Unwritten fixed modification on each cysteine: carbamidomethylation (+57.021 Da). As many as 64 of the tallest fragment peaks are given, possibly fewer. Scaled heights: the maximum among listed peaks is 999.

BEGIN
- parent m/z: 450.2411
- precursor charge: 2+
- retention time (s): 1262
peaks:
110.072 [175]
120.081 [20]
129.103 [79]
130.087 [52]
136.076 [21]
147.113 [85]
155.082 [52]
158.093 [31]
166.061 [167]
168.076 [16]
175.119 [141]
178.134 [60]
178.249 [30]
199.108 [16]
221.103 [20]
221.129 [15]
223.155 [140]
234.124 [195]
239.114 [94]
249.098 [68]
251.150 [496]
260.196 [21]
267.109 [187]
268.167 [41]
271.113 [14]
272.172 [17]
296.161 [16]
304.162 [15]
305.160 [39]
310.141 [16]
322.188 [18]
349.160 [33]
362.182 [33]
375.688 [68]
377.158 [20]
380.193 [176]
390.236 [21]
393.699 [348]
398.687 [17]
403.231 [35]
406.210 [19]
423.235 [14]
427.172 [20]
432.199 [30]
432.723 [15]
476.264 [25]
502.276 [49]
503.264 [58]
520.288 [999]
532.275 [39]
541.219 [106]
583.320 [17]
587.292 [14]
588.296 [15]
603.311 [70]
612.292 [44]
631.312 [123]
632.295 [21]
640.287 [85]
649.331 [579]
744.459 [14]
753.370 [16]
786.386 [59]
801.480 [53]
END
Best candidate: LHEPTFR
Reliability: 0.99
Calculated monoisotopic mass: 898.4661 Da
Precursor error: +1.7 ppm
Explained intensity: 67%
Bonds covered: 6 of 6
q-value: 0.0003
Precursor neutral mass: 898.468 Da
Order not shown by the fragments: none
Explained peaks: y1 at 175.119, y2 at 322.188, y3 at 423.235, y4 at 520.288, y5 at 649.331, y6 at 786.386, y6²⁺ at 393.699, b2 at 251.150, b3 at 380.193, y1-NH3 at 158.093, y2-NH3 at 305.160, y3-NH3 at 406.210, y4-H2O at 502.276, y4-NH3 at 503.264, b3-H2O at 362.182, a2 at 223.155, int. PT at 199.108, int. HE-CO at 239.114, int. HE-H2O at 249.098, int. HE at 267.109, H immonium at 110.072, F immonium at 120.081

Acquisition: The sample under study is from Moorella thermoacetica ATCC 39073. Sample details: strain: ATCC 39073. Proteolysis: trypsin. Which instrument and fragmentation? Orbitrap Fusion Lumos and HCD.